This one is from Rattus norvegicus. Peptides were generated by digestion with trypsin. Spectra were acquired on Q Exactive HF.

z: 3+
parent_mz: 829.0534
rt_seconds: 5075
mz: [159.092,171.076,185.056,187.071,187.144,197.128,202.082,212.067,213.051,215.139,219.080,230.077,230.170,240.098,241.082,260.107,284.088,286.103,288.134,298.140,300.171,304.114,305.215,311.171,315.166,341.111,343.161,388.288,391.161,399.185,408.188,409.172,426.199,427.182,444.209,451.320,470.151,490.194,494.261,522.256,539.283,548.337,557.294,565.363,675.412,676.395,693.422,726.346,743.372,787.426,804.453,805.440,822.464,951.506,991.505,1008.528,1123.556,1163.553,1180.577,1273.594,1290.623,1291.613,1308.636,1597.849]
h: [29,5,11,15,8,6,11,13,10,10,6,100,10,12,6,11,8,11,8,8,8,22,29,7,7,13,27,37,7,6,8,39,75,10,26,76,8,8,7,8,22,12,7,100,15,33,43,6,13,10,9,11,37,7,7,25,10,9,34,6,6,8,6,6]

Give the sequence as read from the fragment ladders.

The 3+ precursor ion, m/z 829.0534, has neutral mass 2484.138 Da.

y ladder (C-terminus first), start = water + proton (19.018):
y1 451.320: +432.302 = K(+304.21)
y2 565.363: +114.043 = N
y3 693.422: +128.059 = Q
y4 822.464: +129.042 = E
y5 951.506: +129.042 = E
y6 1008.528: +57.022 = G
y7 1123.556: +115.028 = D
y8 1180.577: +57.021 = G
y9 1308.636: +128.059 = Q
Difference between MH+ and the last y ion: 1176.51 = a stretch of undetermined residues

The b-ion series, read from the N-terminus, with a start of 1.007 (one proton):
b2 230.077: +229.070 = a gap that could be D + N
b3 343.161: +113.084 = L/I
b4 444.209: +101.048 = T
b5 557.294: +113.085 = L/I
b6 743.372: +186.078 = W

The complement of y 1308.636 lies 434.14 from b 743.372: a stretch of undetermined residues

Together the steps give [229.070 Da]LTLW[434.14 Da]QGDGEEQNK[+304.2071], with each open stretch written as its mass. Any L could be I.

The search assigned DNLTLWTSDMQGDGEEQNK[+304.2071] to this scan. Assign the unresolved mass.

229.070: DN, 229.070 by calculation
434.14: TSDM, 434.147 by calculation
Total: 2484.140 Da calculated, 2484.138 Da from the precursor.

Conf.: confident
Ion assignments: 159.09 is imm W | 187.07 is int GE | 187.14 is int LT-CO | 197.13 is int LT-H2O | 202.08 is a2 | 212.07 is b2-H2O | 213.05 is b2-NH3 | 215.14 is int LT | 230.08 is b2 | 260.11 is int MQ | 286.10 is int TSD-H2O | 288.13 is int WT | 300.17 is int LW | 304.11 is int TSD | 305.22 is intact tag | 315.17 is a3 | 343.16 is b3 | 426.20 is b4-H2O | 427.18 is b4-NH3 | 444.21 is b4 | 451.32 is y1 | 490.19 is int WTSD | 539.28 is b5-H2O | 548.34 is y2-NH3 | 557.29 is b5 | 565.36 is y2 | 675.41 is y3-H2O | 676.40 is y3-NH3 | 693.42 is y3 | 726.35 is b6-NH3 | 743.37 is b6 | 804.45 is y4-H2O | 805.44 is y4-NH3 | 822.46 is y4 | 951.51 is y5 | 991.51 is y6-NH3 | 1008.53 is y6 | 1123.56 is y7 | 1163.55 is y8-NH3 | 1180.58 is y8 | 1290.62 is y9-H2O | 1291.61 is y9-NH3 | 1308.64 is y9